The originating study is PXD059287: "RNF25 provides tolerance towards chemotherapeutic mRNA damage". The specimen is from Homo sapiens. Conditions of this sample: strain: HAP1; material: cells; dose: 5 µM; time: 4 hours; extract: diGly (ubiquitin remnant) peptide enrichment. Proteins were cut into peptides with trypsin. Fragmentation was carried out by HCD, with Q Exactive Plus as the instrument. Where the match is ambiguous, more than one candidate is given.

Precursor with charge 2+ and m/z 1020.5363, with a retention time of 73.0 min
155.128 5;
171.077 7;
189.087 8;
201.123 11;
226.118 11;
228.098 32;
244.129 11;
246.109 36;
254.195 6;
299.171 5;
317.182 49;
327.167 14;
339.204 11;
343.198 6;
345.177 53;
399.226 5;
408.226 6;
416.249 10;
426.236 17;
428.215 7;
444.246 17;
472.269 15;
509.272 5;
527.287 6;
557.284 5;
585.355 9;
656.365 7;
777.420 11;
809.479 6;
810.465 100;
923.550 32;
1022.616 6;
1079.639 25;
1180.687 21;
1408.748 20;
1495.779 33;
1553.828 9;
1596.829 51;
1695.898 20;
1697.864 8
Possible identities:
- TSGVVTSC[+125.0477]TGVLPQLSMVK[+8.0142] | probable, 90%
Species: Homo sapiens
Annotation: 155.128 -> y1, 171.077 -> b2-H2O, 189.087 -> b2, 201.123 -> int VT, 226.118 -> int PQ, 228.098 -> b3-H2O, 244.129 -> int SGV, 246.109 -> b3, 254.195 -> y2, 317.182 -> a4, 327.167 -> b4-H2O, 339.204 -> int LPQ, 343.198 -> int SGVV, 345.177 -> b4, 416.249 -> a5, 426.236 -> b5-H2O, 444.246 -> b5, 472.269 -> y4, 527.287 -> b6-H2O, 585.355 -> y5, 810.465 -> y7, 923.550 -> y8, 1022.616 -> y9, 1079.639 -> y10, 1180.687 -> y11, 1408.748 -> y12, 1495.779 -> y13, 1596.829 -> y14, 1695.898 -> y15